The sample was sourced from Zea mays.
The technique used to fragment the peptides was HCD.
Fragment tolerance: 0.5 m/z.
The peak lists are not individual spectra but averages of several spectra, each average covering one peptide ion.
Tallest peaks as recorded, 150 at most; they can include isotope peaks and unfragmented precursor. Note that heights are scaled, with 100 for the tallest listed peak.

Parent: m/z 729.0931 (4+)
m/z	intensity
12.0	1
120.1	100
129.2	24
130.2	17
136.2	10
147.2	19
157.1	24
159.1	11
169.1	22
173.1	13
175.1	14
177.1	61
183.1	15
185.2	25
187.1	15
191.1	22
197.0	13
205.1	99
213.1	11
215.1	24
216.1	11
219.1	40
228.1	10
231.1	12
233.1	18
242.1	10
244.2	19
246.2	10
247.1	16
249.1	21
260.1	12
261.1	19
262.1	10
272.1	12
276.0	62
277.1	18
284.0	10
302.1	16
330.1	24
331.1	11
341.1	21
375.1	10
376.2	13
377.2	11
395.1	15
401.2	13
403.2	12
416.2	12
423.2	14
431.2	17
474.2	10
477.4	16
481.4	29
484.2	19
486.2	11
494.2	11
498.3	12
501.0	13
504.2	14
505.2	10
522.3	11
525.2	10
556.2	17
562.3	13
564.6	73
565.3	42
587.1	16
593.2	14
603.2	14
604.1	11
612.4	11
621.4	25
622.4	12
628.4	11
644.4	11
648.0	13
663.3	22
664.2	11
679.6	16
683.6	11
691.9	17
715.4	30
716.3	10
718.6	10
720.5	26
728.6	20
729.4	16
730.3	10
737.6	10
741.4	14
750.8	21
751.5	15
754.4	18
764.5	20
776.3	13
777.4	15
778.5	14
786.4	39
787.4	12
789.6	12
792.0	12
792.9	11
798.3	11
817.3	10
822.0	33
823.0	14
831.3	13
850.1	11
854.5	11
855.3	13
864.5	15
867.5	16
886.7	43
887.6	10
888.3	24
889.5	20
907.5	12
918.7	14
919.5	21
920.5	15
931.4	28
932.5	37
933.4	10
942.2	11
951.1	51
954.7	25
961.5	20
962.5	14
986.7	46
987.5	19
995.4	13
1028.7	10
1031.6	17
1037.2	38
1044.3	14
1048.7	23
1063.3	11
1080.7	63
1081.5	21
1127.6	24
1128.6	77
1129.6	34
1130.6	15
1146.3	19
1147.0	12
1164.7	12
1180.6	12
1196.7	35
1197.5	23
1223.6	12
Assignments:
175.1  y(1)
593.2  y(5)
817.3  y(7)
931.4  y(8)
786.4  y(15)++
822.0  y(16)++
886.7  y(17)++
951.1  y(18)++
986.7  y(19)++
1037.2  y(20)++
1080.7  y(21)++
1146.3  y(22)++
1196.7  y(23)++
205.1  b(2)
276.0  b(3)
423.2  b(4)
522.3  b(5)
754.4  b(7)
187.1  b(2)-H2O
995.4  b(10)-H2O
177.1  a(2)
120.1  immonium F
Top hit: GFAFVTMSTAEEAAAAADKLNSHDVM[Oxidation]GR
Est. probability: 99%
Modified residues: oxidation on M26; Calculated mass: 2912.3433 Da; Order not fixed by the main ion series: G1-F2, A14-L20, S22-H23, D24-G27